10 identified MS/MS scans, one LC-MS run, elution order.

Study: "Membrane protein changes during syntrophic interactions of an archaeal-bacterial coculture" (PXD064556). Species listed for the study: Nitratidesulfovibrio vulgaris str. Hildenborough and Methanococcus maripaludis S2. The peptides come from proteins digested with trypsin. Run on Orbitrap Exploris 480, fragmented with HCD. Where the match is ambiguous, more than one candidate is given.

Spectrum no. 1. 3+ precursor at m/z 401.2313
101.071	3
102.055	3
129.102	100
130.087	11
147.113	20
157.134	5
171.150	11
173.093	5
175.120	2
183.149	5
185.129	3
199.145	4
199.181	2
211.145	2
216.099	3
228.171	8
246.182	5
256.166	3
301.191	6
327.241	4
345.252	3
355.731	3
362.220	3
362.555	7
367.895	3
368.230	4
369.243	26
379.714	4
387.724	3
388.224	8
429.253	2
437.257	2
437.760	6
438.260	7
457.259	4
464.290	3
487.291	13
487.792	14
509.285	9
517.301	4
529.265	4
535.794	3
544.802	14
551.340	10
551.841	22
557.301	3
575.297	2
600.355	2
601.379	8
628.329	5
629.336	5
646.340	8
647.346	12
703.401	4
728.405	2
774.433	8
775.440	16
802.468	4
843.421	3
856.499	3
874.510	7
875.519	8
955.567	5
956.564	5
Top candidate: IASQVKEEAVK (prob. 0.99)
Modified residues: none
Matched intensity: 38%
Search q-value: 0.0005
Species: Methanococcus maripaludis
Observed mass: 1200.672 Da
Annotation:
* 147.11 = y1
* 246.18 = y2
* 703.40 = y6
* 802.47 = y7
* 509.29 = y9^2
* 544.80 = y10^2
* 185.13 = b2
* 129.10 = y1-18
* 130.09 = y1-17
* 457.26 = y8-17^2
* 535.79 = y10-18^2
* 157.13 = a2
* 101.07 = immonium Q
* 102.06 = immonium E
Looks chimeric with: VKVVKEGDVVK, charge 3, m/z 400.58; its peaks: b2 228.17, b3 327.24, y3 345.25, y5 517.30, y6 646.34, y7 774.43

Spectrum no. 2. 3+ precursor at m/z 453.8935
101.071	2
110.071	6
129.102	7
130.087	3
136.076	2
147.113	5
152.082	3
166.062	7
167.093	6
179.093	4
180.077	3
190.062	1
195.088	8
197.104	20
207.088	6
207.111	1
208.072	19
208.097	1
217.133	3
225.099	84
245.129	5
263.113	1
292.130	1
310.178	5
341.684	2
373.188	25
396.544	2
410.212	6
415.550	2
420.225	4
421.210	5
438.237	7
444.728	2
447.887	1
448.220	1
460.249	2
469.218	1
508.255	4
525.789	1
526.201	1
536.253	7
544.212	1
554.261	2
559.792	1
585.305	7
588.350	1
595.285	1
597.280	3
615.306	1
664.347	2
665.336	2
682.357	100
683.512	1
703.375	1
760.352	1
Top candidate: DGHSFLDKNQAK (prob. 0.90)
Modified residues: none
Matched intensity: 11%
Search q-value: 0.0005
Species: Methanococcus maripaludis
Observed mass: 1358.659 Da
Annotation:
* 147.11 = y1
* 460.25 = y4
* 588.35 = y5
* 703.38 = y6
* 525.79 = y9^2
* 396.54 = y10^3
* 415.55 = y11^3
* 544.21 = b5
* 129.10 = y1-18
* 130.09 = y1-17
* 585.31 = y10-18^2
* 526.20 = b5-18
* 447.89 = p-18^3
* 448.22 = p-17^3
* 101.07 = immonium Q
* 110.07 = immonium H
Looks chimeric with: SHPFQYK, charge 2, m/z 453.73; its peaks: b2 225.10, y2 310.18, y3 438.24, b4 469.22, b5 597.28, y5 682.36

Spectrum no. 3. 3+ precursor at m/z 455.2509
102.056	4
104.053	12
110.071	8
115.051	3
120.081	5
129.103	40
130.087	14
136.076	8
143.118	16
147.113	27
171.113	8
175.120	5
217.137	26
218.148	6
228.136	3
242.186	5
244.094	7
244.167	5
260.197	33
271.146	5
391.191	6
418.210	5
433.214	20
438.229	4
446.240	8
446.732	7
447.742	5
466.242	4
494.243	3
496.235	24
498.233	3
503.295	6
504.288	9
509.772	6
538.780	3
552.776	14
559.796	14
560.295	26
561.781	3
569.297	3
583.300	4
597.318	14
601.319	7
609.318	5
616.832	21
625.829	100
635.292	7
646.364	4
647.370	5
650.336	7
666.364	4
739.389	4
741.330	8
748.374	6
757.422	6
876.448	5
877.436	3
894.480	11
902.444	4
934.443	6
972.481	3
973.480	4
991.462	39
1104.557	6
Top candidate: IGGELHRPEDLK (prob. 0.99)
Modified residues: none
Matched intensity: 53%
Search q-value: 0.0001
Species: Methanococcus maripaludis
Observed mass: 1362.731 Da
Annotation:
* 147.11 = y1
* 260.20 = y2
* 601.32 = y5
* 757.42 = y6
* 894.48 = y7
* 447.74 = y7^2
* 504.29 = y8^2
* 597.32 = y10^2
* 625.83 = y11^2
* 171.11 = b2
* 228.14 = b3
* 552.78 = b10^2
* 609.32 = b11^2
* 129.10 = y1-18
* 130.09 = y1-17
* 242.19 = y2-18
* 560.30 = y9-17^2
* 143.12 = a2
* 115.05 = int(GG)
* 244.09 = int(GGE)
* 498.23 = int(RPED)
* 102.06 = immonium E
* 110.07 = immonium H

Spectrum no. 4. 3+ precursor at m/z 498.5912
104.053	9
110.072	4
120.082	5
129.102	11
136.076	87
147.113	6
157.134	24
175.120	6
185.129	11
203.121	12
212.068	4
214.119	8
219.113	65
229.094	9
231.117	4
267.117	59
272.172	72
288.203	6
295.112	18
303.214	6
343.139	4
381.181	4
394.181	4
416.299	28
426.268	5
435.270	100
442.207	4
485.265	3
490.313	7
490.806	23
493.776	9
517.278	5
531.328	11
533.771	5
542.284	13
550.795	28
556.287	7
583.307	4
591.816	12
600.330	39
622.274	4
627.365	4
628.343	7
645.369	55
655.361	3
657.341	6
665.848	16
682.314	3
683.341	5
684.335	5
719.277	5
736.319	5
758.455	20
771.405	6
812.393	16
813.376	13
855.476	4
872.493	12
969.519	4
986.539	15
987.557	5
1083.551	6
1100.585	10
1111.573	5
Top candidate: YMVNNNINDIRK (prob. 0.99)
Modified residues: none
Matched intensity: 57%
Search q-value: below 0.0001
Species: Methanococcus maripaludis
Observed mass: 1492.752 Da
Annotation:
* 147.11 = y1
* 303.21 = y2
* 416.30 = y3
* 531.33 = y4
* 645.37 = y5
* 758.46 = y6
* 872.49 = y7
* 986.54 = y8
* 493.78 = y8^2
* 1100.59 = y9
* 550.80 = y9^2
* 600.33 = y10^2
* 665.85 = y11^2
* 295.11 = b2
* 394.18 = b3
* 622.27 = b5
* 736.32 = b6
* 129.10 = y1-18
* 627.37 = y5-18
* 628.34 = y5-17
* 855.48 = y7-17
* 969.52 = y8-17
* 485.27 = y8-17^2
* 1083.55 = y9-17
* 542.28 = y9-17^2
* 591.82 = y10-17^2
* 657.34 = y11-17^2
* 719.28 = b6-17
* 267.12 = a2
* 203.12 = int(MV-28)
* 214.12 = int(VN)
* 229.09 = int(NN)
* 231.12 = int(MV)
* 343.14 = int(NNN)
* 442.21 = int(VNNN)
* 104.05 = immonium M
* 136.08 = immonium Y

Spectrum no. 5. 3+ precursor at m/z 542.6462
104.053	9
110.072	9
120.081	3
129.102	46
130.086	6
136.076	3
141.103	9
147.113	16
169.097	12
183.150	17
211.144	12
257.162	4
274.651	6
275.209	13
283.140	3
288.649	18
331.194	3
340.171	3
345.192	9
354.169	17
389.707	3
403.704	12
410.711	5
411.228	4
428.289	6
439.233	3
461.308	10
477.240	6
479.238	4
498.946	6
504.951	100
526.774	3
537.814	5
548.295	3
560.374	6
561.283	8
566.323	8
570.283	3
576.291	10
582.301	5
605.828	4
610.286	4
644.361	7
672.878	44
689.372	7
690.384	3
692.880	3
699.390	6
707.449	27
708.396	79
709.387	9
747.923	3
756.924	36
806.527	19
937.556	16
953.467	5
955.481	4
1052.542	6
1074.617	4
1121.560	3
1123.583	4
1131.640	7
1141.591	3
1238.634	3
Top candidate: LPAGGVGHMVFVSVKK (prob. 0.99)
Modified residues: none
Matched intensity: 73%
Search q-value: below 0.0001
Species: Methanococcus maripaludis
Observed mass: 1624.917 Da
Annotation:
* 147.11 = y1
* 275.21 = y2
* 461.31 = y4
* 560.37 = y5
* 707.45 = y6
* 937.56 = y8
* 1074.62 = y9
* 537.81 = y9^2
* 1131.64 = y10
* 566.32 = y10^2
* 644.36 = y12^2
* 672.88 = y13^2
* 708.40 = y14^2
* 756.92 = y15^2
* 504.95 = y15^3
* 211.14 = b2
* 689.37 = b8
* 345.19 = b8^2
* 410.71 = b9^2
* 129.10 = y1-18
* 130.09 = y1-17
* 699.39 = y14-18^2
* 747.92 = y15-18^2
* 183.15 = a2
* 141.10 = int(PA-28)
* 169.10 = int(PA)
* 283.14 = int(PAGG)
* 439.23 = int(PAGGVG)
* 104.05 = immonium M
* 110.07 = immonium H
* 120.08 = immonium F

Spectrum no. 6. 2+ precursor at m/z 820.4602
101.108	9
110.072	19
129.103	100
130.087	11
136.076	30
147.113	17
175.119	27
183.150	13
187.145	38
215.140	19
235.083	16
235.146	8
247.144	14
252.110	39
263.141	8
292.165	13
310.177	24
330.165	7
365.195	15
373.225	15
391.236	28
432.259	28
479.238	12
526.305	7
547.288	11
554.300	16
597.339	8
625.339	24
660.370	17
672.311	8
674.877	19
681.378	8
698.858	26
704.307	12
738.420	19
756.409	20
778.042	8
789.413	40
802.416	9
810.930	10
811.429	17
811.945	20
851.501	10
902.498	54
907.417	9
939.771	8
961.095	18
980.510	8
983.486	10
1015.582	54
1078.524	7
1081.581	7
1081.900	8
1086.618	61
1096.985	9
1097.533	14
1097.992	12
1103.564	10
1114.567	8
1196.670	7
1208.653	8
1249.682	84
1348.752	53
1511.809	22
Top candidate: KYVYALLEIDKER (prob. 0.99)
Modified residues: none
Matched intensity: 55%
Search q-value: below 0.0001
Species: Methanococcus maripaludis
Observed mass: 1638.906 Da
Annotation:
* 175.12 = y1
* 432.26 = y3
* 547.29 = y4
* 660.37 = y5
* 789.41 = y6
* 902.50 = y7
* 1015.58 = y8
* 1086.62 = y9
* 1249.68 = y10
* 1348.75 = y11
* 674.88 = y11^2
* 1511.81 = y12
* 756.41 = y12^2
* 292.17 = b2
* 391.24 = b3
* 554.30 = b4
* 625.34 = b5
* 738.42 = b6
* 851.50 = b7
* 1208.65 = b10
* 373.23 = b3-18
* 101.11 = a1
* 526.31 = a4
* 597.34 = a5
* 811.95 = p-17^2
* 235.15 = int(YV-28)
* 263.14 = int(YV)
* 136.08 = immonium Y

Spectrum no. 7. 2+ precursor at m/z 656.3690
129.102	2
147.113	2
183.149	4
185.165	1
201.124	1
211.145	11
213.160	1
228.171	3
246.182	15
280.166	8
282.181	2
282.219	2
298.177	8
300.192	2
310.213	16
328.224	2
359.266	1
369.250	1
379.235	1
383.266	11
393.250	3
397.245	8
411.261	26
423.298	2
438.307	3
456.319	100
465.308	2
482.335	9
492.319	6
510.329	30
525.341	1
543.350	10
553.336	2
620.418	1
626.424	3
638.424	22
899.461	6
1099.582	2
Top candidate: VISIPVLNDEGR (prob. 0.90)
Modified residues: none
Matched intensity: 18%
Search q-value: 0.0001
Species: Methanococcus maripaludis
Observed mass: 1310.723 Da
Annotation:
* 899.46 = y8
* 1099.58 = y10
* 213.16 = b2
* 300.19 = b3
* 510.33 = b5
* 282.18 = b3-18
* 492.32 = b5-18
* 185.17 = a2
* 482.34 = a5

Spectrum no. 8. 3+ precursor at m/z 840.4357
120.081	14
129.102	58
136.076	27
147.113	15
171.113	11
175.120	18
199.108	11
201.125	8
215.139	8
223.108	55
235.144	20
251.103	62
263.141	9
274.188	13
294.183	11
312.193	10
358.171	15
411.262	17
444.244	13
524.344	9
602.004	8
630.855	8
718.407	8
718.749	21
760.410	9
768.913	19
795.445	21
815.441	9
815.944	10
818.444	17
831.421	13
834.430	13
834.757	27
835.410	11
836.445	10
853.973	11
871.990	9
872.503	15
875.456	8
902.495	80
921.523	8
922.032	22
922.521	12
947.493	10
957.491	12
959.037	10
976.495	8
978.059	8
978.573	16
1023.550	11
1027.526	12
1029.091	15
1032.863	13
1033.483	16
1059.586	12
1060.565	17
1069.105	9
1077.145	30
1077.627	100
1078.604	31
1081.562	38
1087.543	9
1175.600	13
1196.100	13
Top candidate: KNDPLNSDVSEIENKLKDMTTK (prob. 0.90)
Modified residues: none
Matched intensity: 21%
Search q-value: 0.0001
Species: Methanococcus maripaludis
Observed mass: 2518.285 Da
Annotation:
* 147.11 = y1
* 1078.60 = y9
* 768.91 = y13^2
* 818.44 = y14^2
* 976.50 = y17^2
* 1081.56 = y19^2
* 1196.10 = y21^2
* 358.17 = b3
* 129.10 = y1-18
* 834.43 = p-18^3
* 834.76 = p-17^3

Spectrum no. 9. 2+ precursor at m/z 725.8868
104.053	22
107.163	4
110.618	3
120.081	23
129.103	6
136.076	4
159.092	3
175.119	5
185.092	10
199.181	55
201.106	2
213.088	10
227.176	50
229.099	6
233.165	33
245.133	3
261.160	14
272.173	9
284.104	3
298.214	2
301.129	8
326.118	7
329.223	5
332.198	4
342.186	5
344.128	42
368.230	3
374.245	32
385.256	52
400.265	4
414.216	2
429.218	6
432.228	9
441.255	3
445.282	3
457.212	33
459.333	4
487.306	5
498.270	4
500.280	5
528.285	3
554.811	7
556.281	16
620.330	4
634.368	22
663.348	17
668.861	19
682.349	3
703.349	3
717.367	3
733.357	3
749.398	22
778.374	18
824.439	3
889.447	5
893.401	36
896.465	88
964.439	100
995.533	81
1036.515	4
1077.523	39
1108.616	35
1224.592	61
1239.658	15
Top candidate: LIFIADDYDPLR (prob. 0.99)
Modified residues: none
Matched intensity: 52%
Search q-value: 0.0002
Species: Methanococcus maripaludis
Observed mass: 1449.759 Da
Annotation:
* 175.12 = y1
* 385.26 = y3
* 500.28 = y4
* 663.35 = y5
* 778.37 = y6
* 893.40 = y7
* 964.44 = y8
* 1077.52 = y9
* 1224.59 = y10
* 227.18 = b2
* 374.25 = b3
* 368.23 = y3-17
* 199.18 = a2
* 717.37 = p-17^2
* 185.09 = int(DP-28)
* 213.09 = int(DP)
* 233.17 = int(IF-28)
* 261.16 = int(IF)
* 332.20 = int(FIA)
* 445.28 = int(IFIA)
* 120.08 = immonium F
* 136.08 = immonium Y
Looks chimeric with: WNIFGVTAEPMGK, charge 2, m/z 725.37; its peaks: b2 301.13, b3 414.22, y4 432.23, y7 733.36, y9 889.45, y10 1036.52

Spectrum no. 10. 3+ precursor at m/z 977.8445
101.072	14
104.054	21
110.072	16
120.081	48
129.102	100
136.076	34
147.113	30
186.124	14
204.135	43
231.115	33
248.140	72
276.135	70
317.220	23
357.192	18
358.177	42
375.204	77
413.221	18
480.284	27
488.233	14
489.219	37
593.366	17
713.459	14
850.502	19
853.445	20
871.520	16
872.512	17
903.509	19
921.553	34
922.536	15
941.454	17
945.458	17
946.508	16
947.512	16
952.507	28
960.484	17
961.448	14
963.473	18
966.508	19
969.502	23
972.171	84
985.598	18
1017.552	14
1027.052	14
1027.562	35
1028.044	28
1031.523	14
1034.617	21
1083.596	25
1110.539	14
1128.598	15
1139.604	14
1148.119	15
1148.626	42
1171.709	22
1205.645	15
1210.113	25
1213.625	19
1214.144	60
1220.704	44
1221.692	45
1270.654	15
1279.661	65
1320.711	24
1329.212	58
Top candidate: QFVMMELTFKDNQVADLAEKLYIGK (prob. 0.99)
Modified residues: none
Matched intensity: 58%
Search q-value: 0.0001
Species: Methanococcus maripaludis
Observed mass: 2930.512 Da
Annotation:
* 147.11 = y1
* 204.14 = y2
* 317.22 = y3
* 480.28 = y4
* 593.37 = y5
* 850.50 = y7
* 921.55 = y8
* 1034.62 = y9
* 1220.70 = y11
* 1027.05 = y18^2
* 1083.60 = y19^2
* 1148.12 = y20^2
* 1213.63 = y21^2
* 276.14 = b2
* 375.20 = b3
* 129.10 = y1-18
* 186.12 = y2-18
* 1139.60 = y20-17^2
* 1270.65 = y22-17^2
* 357.19 = b3-18
* 358.18 = b3-17
* 488.23 = b4-18
* 489.22 = b4-17
* 101.07 = a1
* 248.14 = a2
* 972.17 = p-17^3
* 231.12 = int(VM)
* 104.05 = immonium M
* 120.08 = immonium F
* 136.08 = immonium Y
* 1027.56 = y18^2+i